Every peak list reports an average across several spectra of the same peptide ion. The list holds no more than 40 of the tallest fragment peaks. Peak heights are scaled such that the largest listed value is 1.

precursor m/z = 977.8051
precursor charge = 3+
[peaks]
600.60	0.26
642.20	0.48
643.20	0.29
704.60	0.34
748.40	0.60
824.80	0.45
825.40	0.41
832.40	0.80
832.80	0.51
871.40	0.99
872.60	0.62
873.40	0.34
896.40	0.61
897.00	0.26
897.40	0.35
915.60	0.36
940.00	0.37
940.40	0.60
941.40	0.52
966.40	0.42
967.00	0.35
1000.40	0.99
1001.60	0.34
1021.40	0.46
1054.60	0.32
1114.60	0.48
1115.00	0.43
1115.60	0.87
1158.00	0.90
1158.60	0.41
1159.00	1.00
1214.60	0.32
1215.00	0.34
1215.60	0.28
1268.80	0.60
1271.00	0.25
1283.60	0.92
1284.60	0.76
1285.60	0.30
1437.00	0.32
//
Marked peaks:
y14²⁺ 748.40
b16²⁺ 824.80
y16²⁺ 832.40
y8 871.40
y8 M+1 872.60
y17²⁺ 896.40
y18²⁺ 940.00
b19²⁺ 966.40
y9 1000.40
y9 M+1 1001.60
y19²⁺ 1021.40
y21²⁺ 1114.60
y10 1115.60
y22²⁺ 1158.00
y23²⁺ 1215.00
b12 1268.80
y24²⁺ 1271.00
y12 1283.60
y12 M+1 1284.60
Rank 1: LGYGLLSGEYSKPAPDPADEPNTSAEPR
Conf.: 99%
Bonds covered: 13 of 27
Residues the ladder does not order: L1-G4, G8-E9, P13-A14, P15-D16, P17-A18, P21-R28

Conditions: The sample was sourced from Danio rerio. Note that fragmentation was by CID. Low-resolution MS/MS; allow 0.5 m/z on fragment masses.